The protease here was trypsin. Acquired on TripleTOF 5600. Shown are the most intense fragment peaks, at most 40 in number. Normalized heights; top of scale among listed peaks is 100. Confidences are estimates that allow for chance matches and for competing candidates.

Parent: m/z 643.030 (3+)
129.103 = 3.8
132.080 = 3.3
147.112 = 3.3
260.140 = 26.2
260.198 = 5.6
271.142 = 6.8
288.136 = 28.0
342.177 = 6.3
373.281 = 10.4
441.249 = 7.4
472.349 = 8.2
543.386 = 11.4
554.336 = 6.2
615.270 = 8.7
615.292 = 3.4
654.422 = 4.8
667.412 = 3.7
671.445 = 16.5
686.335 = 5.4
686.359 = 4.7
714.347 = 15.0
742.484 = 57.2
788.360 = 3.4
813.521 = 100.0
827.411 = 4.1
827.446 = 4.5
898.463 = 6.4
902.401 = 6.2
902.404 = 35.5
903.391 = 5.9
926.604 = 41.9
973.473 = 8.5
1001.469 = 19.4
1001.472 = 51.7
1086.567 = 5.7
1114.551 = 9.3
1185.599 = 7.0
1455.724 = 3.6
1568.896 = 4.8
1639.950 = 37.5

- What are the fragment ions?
  y1 +K at 147.11; y2 +L at 260.20; y3 +L at 373.28; y4 +V at 472.35; y5 +A at 543.39; y6 +Q at 671.45; y7 +A at 742.48; y8 +A at 813.52; y9 +L at 926.60; y15 at 1568.90; y16 +A at 1639.95; b2 +TW at 288.14; b7 at 788.36; b8 +N at 902.40; b9 +V at 1001.47; b10 +L at 1114.55; b11 +A at 1185.60; b14 +AQA at 1455.72; y1-H2O at 129.10; y6-NH3 at 654.42; a2 at 260.14; a9 at 973.47; internal-AAQ at 271.14; internal-AAQA at 342.18

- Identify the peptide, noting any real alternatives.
  TWAGKDENVLAAQAVLLK [firm, 99%]

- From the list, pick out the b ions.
  b2, b7, b8, b9, b10, b11 and b14.

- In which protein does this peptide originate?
  Fructose-bisphosphate aldolase (A0A0K0DWR6), residues 314 to 331.